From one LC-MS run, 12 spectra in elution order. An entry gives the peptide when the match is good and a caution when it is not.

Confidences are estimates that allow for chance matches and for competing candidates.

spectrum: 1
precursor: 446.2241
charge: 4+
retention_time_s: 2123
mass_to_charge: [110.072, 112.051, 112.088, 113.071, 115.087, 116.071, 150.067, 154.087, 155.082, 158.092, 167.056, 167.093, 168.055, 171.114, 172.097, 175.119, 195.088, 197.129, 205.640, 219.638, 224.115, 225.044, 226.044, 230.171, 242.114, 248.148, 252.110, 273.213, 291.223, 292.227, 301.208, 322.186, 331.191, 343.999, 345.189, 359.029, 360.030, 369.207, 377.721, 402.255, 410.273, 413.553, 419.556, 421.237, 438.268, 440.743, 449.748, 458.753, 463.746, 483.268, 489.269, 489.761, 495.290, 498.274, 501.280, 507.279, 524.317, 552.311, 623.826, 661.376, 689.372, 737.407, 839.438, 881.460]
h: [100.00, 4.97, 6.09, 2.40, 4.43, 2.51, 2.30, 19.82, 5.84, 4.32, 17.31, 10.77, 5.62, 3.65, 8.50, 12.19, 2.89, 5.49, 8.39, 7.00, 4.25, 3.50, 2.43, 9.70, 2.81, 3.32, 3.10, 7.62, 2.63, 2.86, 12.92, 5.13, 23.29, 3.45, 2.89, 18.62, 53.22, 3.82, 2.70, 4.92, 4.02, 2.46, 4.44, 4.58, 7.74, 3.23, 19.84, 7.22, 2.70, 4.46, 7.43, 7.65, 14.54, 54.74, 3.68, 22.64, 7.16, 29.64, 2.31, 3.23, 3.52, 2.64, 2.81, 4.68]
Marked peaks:
175.119 → y1 +R
301.208 → b1 +[TMT6plex]-A
438.268 → b2 +H
219.638 → b2++
495.290 → b3 +G
248.148 → b3++
552.311 → b4 +G
689.372 → b5 +H
345.189 → b5++
158.092 → y1-NH3
501.280 → y5-H3PO4
377.721 → y7-H3PO4++
421.237 → y8-H3PO4++
449.748 → y9-H3PO4++
498.274 → y10-H3PO4++
623.826 → y13-H3PO4++
273.213 → a1
410.273 → a2
524.317 → a4
661.376 → a5
155.082 → internal PG
167.093 → internal HG-CO
195.088 → internal HG
242.114 → internal PGS
252.110 → internal HGG
110.072 → Imm-H
112.088 → Imm-R-NH3
230.171 → tag ion
First choice: [TMT6plex]-AHGGHPGSPRGSLS[Phospho]R, probability 65%; alternatively [TMT6plex]-AHGGHPGSPRGS[Phospho]LSR, probability 25%; alternatively [TMT6plex]-AHGGHPGS[Phospho]PRGSLSR, probability 5%
These differ only in where the modification sits.

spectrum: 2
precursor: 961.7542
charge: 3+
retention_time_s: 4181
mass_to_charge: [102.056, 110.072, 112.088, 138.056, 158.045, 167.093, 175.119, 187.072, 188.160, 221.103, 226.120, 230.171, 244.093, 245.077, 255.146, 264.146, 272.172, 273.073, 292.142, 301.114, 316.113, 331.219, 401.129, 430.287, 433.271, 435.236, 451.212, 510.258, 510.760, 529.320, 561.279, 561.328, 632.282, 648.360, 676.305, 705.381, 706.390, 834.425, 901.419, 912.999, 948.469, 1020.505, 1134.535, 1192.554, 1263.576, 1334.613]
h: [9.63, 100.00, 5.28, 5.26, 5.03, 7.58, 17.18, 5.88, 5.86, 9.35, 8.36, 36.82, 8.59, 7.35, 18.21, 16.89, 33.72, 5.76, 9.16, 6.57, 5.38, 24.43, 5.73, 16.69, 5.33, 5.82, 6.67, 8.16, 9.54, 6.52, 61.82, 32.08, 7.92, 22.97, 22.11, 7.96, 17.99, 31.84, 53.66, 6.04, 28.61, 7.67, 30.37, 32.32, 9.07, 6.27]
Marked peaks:
175.119 → y1 +R
272.172 → y2 +P
435.236 → y3 +Y
331.219 → b1 +[TMT6plex]-T
430.287 → b2 +V
561.328 → b3 +M
648.360 → b4 +S
705.381 → b5 +G
834.425 → b6 +E
948.469 → b7 +N
1134.535 → b9 +AD
1263.576 → b10 +E
1334.613 → b11 +A
255.146 → y2-NH3
561.279 → y5-H3PO4
676.305 → y6-H3PO4
901.419 → y8-H3PO4
451.212 → y8-H3PO4++
1192.554 → y11-H3PO4
187.072 → internal GE
226.120 → internal PQ
244.093 → internal EN
245.077 → internal DE
292.142 → internal PGH
301.114 → internal GEN
316.113 → internal ADE
632.282 → internal PGHPQD
102.056 → Imm-E
110.072 → Imm-H
112.088 → Imm-R-NH3
230.171 → tag ion
First choice: [TMT6plex]-TVMSGENADEASTAPGHPQDGS[Phospho]YPR, probability 99%
Explained intensity: 85%

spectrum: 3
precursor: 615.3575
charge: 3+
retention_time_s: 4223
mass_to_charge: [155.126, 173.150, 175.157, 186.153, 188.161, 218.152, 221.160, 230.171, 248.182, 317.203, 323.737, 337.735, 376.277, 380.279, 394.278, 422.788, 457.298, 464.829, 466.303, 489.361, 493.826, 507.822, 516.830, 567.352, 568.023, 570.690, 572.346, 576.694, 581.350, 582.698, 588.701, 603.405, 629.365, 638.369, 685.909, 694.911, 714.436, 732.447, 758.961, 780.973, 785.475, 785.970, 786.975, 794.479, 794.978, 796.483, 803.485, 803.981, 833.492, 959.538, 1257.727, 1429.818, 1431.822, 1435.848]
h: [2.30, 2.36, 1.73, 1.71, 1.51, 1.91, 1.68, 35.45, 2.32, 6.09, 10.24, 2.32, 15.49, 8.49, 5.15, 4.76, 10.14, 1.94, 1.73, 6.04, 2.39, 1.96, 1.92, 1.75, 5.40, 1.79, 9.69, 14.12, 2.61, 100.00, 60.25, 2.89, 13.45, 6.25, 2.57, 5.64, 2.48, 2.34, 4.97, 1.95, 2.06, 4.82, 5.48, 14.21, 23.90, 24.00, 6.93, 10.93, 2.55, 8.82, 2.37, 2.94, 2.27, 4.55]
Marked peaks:
376.277 → y1 +K[TMT6plex]
489.361 → y2 +L
603.405 → y3 +N
732.447 → y4 +E
833.492 → y5 +T
317.203 → b1 +[TMT6plex]-S
337.735 → b2++ +K[TMT6plex]
394.278 → b3++ +I
422.788 → b4++ +G
714.436 → y4-H2O
959.538 → y7-H3PO4
457.298 → b5-H3PO4++
507.822 → b6-H3PO4++
572.346 → b7-H3PO4++
1257.727 → b8-H3PO4
629.365 → b8-H3PO4++
685.909 → b9-H3PO4++
582.698 → p-H3PO4+++
230.171 → tag ion
First choice: [TMT6plex]-SK[TMT6plex]IGS[Phospho]TENLK[TMT6plex], probability 90%; alternatively [TMT6plex]-SK[TMT6plex]IGST[Phospho]ENLK[TMT6plex], probability 5%
These differ only in where the modification sits.
Explained intensity: 49%

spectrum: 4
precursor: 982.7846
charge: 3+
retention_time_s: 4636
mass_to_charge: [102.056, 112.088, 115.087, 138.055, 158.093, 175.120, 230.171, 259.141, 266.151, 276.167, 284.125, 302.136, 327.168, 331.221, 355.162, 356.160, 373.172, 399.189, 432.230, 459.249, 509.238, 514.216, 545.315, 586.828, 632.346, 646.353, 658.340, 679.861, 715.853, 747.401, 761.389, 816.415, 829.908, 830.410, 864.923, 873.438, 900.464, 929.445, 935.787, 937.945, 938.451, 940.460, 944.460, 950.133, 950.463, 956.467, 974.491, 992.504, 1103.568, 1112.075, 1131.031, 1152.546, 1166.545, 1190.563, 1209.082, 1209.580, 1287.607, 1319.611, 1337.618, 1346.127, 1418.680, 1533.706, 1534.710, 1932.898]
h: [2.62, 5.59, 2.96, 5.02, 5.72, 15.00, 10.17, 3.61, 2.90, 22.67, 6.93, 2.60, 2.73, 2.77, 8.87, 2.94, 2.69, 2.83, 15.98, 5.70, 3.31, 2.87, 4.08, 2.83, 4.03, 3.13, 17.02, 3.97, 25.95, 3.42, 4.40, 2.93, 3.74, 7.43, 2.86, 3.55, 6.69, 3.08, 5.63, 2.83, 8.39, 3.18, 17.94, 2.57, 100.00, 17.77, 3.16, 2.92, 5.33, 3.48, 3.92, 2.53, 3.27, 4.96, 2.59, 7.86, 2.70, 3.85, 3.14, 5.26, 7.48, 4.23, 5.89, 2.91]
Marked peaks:
175.120 → y1 +R
276.167 → y2 +T
646.353 → y6
747.401 → y7 +T
432.230 → b2 +[TMT6plex]-SD
545.315 → b3 +I
632.346 → b4 +S
761.389 → b5 +E
459.249 → b6++ +R
658.340 → b10++
715.853 → b11++ +D
829.908 → b13++ +VE
937.945 → b15++ +SE
158.093 → y1-NH3
259.141 → y2-NH3
816.415 → y8-H3PO4
974.491 → y10-H3PO4
1190.563 → y12-H3PO4
1319.611 → y13-H3PO4
1418.680 → y14-H3PO4
1533.706 → y15-H3PO4
1152.546 → y22-H3PO4++
1209.082 → y23-H3PO4++
900.464 → b6-NH3
950.133 → p-H3PO4+++
284.125 → internal SVD-H2O
302.136 → internal SVD
399.189 → internal PSVD
514.216 → internal PSVDD
102.056 → Imm-E
112.088 → Imm-R-NH3
230.171 → tag ion
830.410 → b13++ M+1
1534.710 → y15-H3PO4 M+1
First choice: [TMT6plex]-SDISERPSVDDVESETGS[Phospho]TGALETR, probability 70%; alternatively [TMT6plex]-SDISERPSVDDVESET[Phospho]GSTGALETR, probability 15%; alternatively [TMT6plex]-SDISERPSVDDVES[Phospho]ETGSTGALETR, probability 10%
These differ only in where the modification sits.

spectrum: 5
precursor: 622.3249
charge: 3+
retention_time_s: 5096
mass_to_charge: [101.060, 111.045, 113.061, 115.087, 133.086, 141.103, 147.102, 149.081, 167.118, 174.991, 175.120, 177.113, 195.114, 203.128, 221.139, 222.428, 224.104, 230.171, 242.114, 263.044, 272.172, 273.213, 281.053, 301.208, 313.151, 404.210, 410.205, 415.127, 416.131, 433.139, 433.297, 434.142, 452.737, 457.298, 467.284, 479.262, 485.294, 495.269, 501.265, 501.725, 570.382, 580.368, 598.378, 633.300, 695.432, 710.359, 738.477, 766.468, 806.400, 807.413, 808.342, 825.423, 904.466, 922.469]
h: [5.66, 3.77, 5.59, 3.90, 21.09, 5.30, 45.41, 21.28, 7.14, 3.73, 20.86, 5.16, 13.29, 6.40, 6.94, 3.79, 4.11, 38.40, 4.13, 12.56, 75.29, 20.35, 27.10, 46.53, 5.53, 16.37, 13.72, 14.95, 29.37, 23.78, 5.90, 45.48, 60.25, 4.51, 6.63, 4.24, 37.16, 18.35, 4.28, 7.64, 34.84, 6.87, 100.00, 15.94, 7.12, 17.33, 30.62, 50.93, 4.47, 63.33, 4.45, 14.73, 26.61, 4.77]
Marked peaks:
175.120 → y1 +R
272.172 → y2 +P
808.342 → y8
501.725 → y10++ +PP
301.208 → b1 +[TMT6plex]-A
485.294 → b3 +PS
598.378 → b4 +L
695.432 → b5 +P
766.468 → b6 +A
495.269 → y5-H3PO4
710.359 → y8-H3PO4
807.413 → y9-H3PO4
404.210 → y9-H3PO4++
904.466 → y10-H3PO4
452.737 → y10-H3PO4++
501.265 → y11-H3PO4++
467.284 → b3-H2O
580.368 → b4-H2O
273.213 → a1
457.298 → a3
570.382 → a4
738.477 → a6
167.118 → internal PP-CO
195.114 → internal PP
224.104 → internal PSG-H2O
242.114 → internal PSG
313.151 → internal PSGA
410.205 → internal PPSGA
230.171 → tag ion
First choice: [TMT6plex]-APSLPAPPPSGAPGS[Phospho]PR, probability 98%
Explained intensity: 69%

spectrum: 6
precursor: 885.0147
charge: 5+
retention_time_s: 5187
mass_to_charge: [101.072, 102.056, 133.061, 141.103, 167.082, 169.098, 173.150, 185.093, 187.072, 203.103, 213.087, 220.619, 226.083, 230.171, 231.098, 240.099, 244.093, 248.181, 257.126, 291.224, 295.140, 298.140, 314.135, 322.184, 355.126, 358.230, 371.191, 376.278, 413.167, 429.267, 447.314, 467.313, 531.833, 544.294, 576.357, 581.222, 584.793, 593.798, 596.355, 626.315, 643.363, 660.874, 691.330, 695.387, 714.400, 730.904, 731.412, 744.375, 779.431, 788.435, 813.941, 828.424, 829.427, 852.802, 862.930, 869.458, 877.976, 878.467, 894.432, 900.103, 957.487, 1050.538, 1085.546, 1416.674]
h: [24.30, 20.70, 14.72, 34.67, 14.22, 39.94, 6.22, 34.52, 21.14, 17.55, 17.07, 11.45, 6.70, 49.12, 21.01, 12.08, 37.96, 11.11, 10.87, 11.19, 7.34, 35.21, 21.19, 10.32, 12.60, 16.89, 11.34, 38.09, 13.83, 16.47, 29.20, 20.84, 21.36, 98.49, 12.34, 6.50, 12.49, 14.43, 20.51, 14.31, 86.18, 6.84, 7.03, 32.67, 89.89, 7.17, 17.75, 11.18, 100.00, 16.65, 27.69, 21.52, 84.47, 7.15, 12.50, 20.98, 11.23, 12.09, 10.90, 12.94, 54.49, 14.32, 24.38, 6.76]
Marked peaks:
376.278 → y1 +K[TMT6plex]
447.314 → y2 +A
576.357 → y3 +E
467.313 → y4++ +K[TMT6plex]
531.833 → y5++ +E
596.355 → y6++ +E
660.874 → y7++ +E
744.375 → y8++ +S[Phospho]
828.424 → y10++ +PA
358.230 → b1 +[TMT6plex]-Q
429.267 → b2 +A
544.294 → b3 +D
643.363 → b4 +V
714.400 → b5 +A
829.427 → b6 +D
957.487 → b7 +Q
1085.546 → b8 +Q
1416.674 → b11 +TTE
695.387 → y8-H3PO4++
730.904 → y9-H3PO4++
779.431 → y10-H3PO4++
862.930 → y11-H3PO4++
141.103 → internal PA-CO
169.098 → internal PA
185.093 → internal TT-H2O
187.072 → internal AD
203.103 → internal TT
213.087 → internal TE-H2O
231.098 → internal TE
244.093 → internal DQ
257.126 → internal QQ
298.140 → internal PAE
101.072 → Imm-Q
102.056 → Imm-E
230.171 → tag ion
First choice: [TMT6plex]-QADVADQQTTELPAENGETENQS[Phospho]PAS[Phospho]EEEK[TMT6plex]EAK[TMT6plex], probability 95%
Explained intensity: 76%

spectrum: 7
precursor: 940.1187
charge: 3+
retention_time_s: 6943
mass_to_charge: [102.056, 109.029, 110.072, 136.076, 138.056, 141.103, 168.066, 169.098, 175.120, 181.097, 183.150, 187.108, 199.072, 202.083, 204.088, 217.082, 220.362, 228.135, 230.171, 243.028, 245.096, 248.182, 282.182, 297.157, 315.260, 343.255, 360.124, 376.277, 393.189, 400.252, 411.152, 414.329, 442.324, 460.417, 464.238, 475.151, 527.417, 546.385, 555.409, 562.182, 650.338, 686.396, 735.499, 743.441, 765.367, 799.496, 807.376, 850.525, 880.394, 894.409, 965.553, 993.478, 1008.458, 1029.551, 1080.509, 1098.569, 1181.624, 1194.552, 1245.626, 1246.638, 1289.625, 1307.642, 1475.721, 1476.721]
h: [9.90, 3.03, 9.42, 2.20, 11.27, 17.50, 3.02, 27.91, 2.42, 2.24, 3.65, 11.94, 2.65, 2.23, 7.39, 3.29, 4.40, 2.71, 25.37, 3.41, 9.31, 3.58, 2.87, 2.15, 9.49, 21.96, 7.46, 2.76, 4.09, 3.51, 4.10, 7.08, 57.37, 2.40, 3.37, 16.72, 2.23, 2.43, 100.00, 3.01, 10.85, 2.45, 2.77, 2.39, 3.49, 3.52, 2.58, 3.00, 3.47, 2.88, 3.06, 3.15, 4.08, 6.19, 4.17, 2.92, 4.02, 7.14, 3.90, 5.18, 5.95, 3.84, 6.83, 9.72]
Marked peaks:
187.108 → y2 +PA
343.255 → b1 +[TMT6plex]-L
442.324 → b2 +V
555.409 → b3 +L
799.496 → b5 +PM[Oxidation]
1029.551 → b7 +DD
1245.626 → b9 +SE
169.098 → y2-H2O
393.189 → y4-H3PO4
650.338 → y6-H3PO4
765.367 → y7-H3PO4
880.394 → y8-H3PO4
993.478 → y9-H3PO4
1080.509 → y10-H3PO4
1194.552 → y11-H3PO4
1307.642 → y12-H3PO4
1475.721 → y14-H3PO4
735.499 → b5-CH4SO
850.525 → b6-CH4SO
965.553 → b7-CH4SO
1098.569 → b8-H2O
1181.624 → b9-CH4SO
315.260 → a1
414.329 → a2
527.417 → a3
199.072 → internal SE-H2O
202.083 → internal NS
217.082 → internal SE
228.135 → internal LN
245.096 → internal PM[Oxidation]
282.182 → internal PAL
360.124 → internal PM[Oxidation]D
475.151 → internal PM[Oxidation]DD
562.182 → internal PM[Oxidation]DDS
102.056 → Imm-E
110.072 → Imm-H
230.171 → tag ion
1246.638 → b9 M+1
1476.721 → y14-H3PO4 M+1
First choice: [TMT6plex]-LVLPM[Oxidation]DDSEPALNSLDDTRHS[Phospho]PA, probability 90%; alternatively [TMT6plex]-LVLPM[Oxidation]DDSEPALNSLDDT[Phospho]RHSPA, probability 5%
These differ only in where the modification sits.
Explained intensity: 80%

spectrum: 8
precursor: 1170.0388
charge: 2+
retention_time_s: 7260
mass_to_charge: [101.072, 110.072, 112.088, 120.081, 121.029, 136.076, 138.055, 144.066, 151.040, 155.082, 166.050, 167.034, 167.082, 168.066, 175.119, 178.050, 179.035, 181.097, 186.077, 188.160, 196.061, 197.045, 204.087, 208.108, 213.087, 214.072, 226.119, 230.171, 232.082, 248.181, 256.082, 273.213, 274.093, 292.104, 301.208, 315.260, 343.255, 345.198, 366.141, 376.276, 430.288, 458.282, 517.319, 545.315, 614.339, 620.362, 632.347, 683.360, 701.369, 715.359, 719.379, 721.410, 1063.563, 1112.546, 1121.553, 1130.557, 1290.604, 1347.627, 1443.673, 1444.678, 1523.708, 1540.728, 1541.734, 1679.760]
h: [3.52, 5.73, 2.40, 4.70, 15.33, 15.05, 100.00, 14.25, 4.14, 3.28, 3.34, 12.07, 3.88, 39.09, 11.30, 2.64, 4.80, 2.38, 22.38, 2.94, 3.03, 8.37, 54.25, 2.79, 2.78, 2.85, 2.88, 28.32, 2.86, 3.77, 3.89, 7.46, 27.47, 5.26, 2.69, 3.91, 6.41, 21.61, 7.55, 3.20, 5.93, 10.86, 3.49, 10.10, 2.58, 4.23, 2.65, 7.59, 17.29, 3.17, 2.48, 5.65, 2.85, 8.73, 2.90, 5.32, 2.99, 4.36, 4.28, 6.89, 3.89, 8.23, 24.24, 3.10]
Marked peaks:
175.119 → y1 +R
715.359 → y5
1443.673 → y12
1540.728 → y13 +P
345.198 → b1 +[TMT6plex]-D
458.282 → b2 +L
545.315 → b3 +S
632.347 → b4 +S
1523.708 → y13-NH3
614.339 → b4-H2O
701.369 → b5-H3PO4
430.288 → a2
517.319 → a3
101.072 → Imm-Q
112.088 → Imm-R-NH3
120.081 → Imm-F
136.076 → Imm-Y
230.171 → tag ion
1444.678 → y12 M+1
First choice: [TMT6plex]-DLSSS[Phospho]PPGPYGQEMYVFR, probability 90%
Explained intensity: 26%

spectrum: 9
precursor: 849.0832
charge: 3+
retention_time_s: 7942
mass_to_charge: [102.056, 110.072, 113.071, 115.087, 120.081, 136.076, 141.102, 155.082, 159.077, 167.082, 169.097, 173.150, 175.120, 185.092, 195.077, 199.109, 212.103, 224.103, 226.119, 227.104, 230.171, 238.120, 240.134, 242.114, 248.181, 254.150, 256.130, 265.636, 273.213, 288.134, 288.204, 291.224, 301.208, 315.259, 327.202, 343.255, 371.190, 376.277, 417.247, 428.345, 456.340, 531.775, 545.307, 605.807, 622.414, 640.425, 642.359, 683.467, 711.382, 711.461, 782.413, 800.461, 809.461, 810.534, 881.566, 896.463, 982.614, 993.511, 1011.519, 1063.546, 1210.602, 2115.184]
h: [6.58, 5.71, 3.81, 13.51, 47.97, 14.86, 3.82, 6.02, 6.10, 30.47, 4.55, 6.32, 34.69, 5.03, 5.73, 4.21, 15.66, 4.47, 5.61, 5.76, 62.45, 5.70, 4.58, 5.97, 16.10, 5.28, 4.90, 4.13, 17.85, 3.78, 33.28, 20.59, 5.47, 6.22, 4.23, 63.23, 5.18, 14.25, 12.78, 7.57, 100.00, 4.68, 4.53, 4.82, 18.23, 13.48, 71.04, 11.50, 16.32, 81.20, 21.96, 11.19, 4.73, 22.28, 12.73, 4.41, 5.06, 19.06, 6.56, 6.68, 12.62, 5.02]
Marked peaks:
175.120 → y1 +R
288.204 → y2 +I
417.247 → y3 +E
545.307 → y5 +GA
642.359 → y6 +P
343.255 → b1 +[TMT6plex]-L
456.340 → b2 +I
640.425 → b4 +PS
711.461 → b5 +A
810.534 → b6 +V
881.566 → b7 +A
982.614 → b8 +T
711.382 → y7-H3PO4
782.413 → y8-H3PO4
896.463 → y9-H3PO4
993.511 → y10-H3PO4
622.414 → b4-H2O
315.259 → a1
428.345 → a2
683.467 → a5
155.082 → internal PG
159.077 → internal SA
167.082 → internal PS-H2O
185.092 → internal PS
212.103 → internal PN
226.119 → internal PGA
238.120 → internal PSA-H2O
256.130 → internal PSA
102.056 → Imm-E
120.081 → Imm-F
230.171 → tag ion
First choice: [TMT6plex]-LIPSAVATGTFS[Phospho]PNAS[Phospho]PGAEIR, probability 80%; alternatively [TMT6plex]-LIPSAVATGT[Phospho]FSPNAS[Phospho]PGAEIR, probability 20%
These differ only in where the modification sits.

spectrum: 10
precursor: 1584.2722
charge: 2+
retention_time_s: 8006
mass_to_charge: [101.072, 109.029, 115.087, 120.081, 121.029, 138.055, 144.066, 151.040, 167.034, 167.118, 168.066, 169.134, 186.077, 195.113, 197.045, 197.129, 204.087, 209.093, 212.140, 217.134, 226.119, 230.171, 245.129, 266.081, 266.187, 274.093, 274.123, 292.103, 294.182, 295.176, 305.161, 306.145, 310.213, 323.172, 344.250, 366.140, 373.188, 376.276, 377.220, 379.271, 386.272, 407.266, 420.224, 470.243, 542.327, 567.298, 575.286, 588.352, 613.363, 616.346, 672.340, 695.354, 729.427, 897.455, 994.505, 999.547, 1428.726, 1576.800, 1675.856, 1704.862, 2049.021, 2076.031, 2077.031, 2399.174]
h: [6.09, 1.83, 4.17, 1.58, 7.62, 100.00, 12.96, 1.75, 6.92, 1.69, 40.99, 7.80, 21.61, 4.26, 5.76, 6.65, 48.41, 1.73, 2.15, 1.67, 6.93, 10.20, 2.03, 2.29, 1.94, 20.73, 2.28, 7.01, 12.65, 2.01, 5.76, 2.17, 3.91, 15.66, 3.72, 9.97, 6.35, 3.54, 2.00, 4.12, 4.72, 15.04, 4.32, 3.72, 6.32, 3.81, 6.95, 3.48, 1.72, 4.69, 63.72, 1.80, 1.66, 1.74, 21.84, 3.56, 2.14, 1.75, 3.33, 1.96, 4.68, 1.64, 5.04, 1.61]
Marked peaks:
266.081 → y2 +C[Carbamidomethyl]S
575.286 → y5 +PVL
672.340 → y6 +P
897.455 → y8 +PQ
994.505 → y9 +P
386.272 → b1 +[TMT6plex]-R
542.327 → b3-H3PO4
613.363 → b4-H3PO4
999.547 → b8-H3PO4
1428.726 → b12-H3PO4
2076.031 → b17-H3PO4
294.182 → internal PPV
310.213 → internal PVL
323.172 → internal QPP
373.188 → internal FQP
407.266 → internal PPVL
420.224 → internal PPQP
470.243 → internal PFQP
567.298 → internal PFQPP
616.346 → internal PPQPPV
695.354 → internal PFQPPQ
101.072 → Imm-Q
120.081 → Imm-F
230.171 → tag ion
First choice: [TMT6plex]-RSS[Phospho]AGSLESNVEFQPFQPPQPPVLC[Carbamidomethyl]S, probability 35%; alternatively [TMT6plex]-RS[Phospho]SAGSLESNVEFQPFQPPQPPVLC[Carbamidomethyl]S, probability 30%; alternatively [TMT6plex]-RSSAGSLES[Phospho]NVEFQPFQPPQPPVLC[Carbamidomethyl]S, probability 15%; alternatively [TMT6plex]-RSSAGS[Phospho]LESNVEFQPFQPPQPPVLC[Carbamidomethyl]S, probability 10%
These differ only in where the modification sits.

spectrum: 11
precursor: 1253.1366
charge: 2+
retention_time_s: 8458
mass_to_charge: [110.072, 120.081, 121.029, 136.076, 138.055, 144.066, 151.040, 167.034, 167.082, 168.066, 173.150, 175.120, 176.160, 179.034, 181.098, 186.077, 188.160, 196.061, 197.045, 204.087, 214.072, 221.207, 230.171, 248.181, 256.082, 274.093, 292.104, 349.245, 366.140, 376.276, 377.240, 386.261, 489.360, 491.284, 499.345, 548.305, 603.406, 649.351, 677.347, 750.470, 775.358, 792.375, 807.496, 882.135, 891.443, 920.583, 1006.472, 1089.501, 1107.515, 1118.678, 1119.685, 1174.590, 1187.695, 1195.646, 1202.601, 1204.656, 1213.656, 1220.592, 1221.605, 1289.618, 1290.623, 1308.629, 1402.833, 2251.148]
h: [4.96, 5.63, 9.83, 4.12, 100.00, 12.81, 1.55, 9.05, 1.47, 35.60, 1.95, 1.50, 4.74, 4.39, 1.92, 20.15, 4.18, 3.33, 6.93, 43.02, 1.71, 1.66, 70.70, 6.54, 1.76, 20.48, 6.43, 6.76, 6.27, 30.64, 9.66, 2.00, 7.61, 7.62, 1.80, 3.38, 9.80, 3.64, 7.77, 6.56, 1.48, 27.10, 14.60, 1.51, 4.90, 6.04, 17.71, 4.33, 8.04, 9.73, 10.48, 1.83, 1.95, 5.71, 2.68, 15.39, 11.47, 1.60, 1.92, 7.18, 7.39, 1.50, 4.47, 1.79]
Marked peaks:
376.276 → y1 +K[TMT6plex]
489.360 → y2 +I
603.406 → y3 +N
750.470 → y4 +F
807.496 → y5 +G
920.583 → y6 +L
1118.678 → y8 +PT
377.240 → b1 +[TMT6plex]-F
491.284 → b2 +N
548.305 → b3 +G
677.347 → b4 +E
792.375 → b5 +D
891.443 → b6 +V
1006.472 → b7 +D
1107.515 → b8 +T
1220.592 → b9 +I
1187.695 → y9-H3PO4
1089.501 → b8-H2O
1202.601 → b9-H2O
1289.618 → b10-H3PO4
349.245 → a1
649.351 → a4
120.081 → Imm-F
230.171 → tag ion
1119.685 → y8 M+1
1221.605 → b9 M+1
1290.623 → b10-H3PO4 M+1
First choice: [TMT6plex]-FNGEDVDTIS[Phospho]PTLGFNIK[TMT6plex], probability 99%
Explained intensity: 45%

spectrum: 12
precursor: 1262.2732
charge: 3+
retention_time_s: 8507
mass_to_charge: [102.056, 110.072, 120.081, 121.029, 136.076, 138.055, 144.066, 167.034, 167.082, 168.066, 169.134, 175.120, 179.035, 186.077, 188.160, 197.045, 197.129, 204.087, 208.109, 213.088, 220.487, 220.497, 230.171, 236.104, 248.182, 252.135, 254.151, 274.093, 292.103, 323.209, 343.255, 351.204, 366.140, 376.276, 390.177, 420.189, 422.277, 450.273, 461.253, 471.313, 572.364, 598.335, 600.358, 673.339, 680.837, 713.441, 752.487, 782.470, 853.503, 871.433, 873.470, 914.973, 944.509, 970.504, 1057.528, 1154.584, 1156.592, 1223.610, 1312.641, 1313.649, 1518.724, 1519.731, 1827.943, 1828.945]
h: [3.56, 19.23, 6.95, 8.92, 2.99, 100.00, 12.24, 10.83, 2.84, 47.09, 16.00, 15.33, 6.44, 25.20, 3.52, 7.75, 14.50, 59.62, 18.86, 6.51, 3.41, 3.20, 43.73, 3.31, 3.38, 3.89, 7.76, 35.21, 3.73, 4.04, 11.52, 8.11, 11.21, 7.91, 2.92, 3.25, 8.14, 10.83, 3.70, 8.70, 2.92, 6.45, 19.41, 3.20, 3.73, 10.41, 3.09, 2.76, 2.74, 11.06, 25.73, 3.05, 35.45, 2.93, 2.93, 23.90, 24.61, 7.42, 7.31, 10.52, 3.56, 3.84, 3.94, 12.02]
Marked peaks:
175.120 → y1 +R
598.335 → y4 +YFI
871.433 → y7 +GSE
970.504 → y8 +V
1057.528 → y9 +S
1154.584 → y10 +P
343.255 → b1 +[TMT6plex]-L
471.313 → b2 +Q
600.358 → b3 +E
713.441 → b4 +L
873.470 → b5 +C[Carbamidomethyl]
944.509 → b6 +A
1156.592 → b8 +PD
1223.610 → y11-H3PO4
680.837 → y12-H3PO4++
1518.724 → y14-H3PO4
1827.943 → y17-H3PO4
1312.641 → b10-H3PO4
572.364 → a3
252.135 → internal PPG
254.151 → internal PGV
351.204 → internal PPGV
450.273 → internal PPGVV
102.056 → Imm-E
110.072 → Imm-H
120.081 → Imm-F
136.076 → Imm-Y
230.171 → tag ion
1313.649 → b10-H3PO4 M+1
1519.731 → y14-H3PO4 M+1
First choice: [TMT6plex]-LQELC[Carbamidomethyl]APDSS[Phospho]PPGVVPVLSAHS[Phospho]PSVGSEYFIR, probability 80%; alternatively [TMT6plex]-LQELC[Carbamidomethyl]APDS[Phospho]SPPGVVPVLSAHS[Phospho]PSVGSEYFIR, probability 20%
These differ only in where the modification sits.

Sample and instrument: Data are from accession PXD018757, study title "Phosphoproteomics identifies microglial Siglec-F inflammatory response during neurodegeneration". This sample is of Mus musculus origin. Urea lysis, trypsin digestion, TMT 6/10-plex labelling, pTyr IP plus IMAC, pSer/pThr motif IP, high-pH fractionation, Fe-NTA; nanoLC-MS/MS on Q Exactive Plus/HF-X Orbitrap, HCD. Recorded for this sample: method: TMT labelled, phosphopeptide enrichment, LC-MS/MS. Protease used: trypsin. Fragmentation technique: HCD.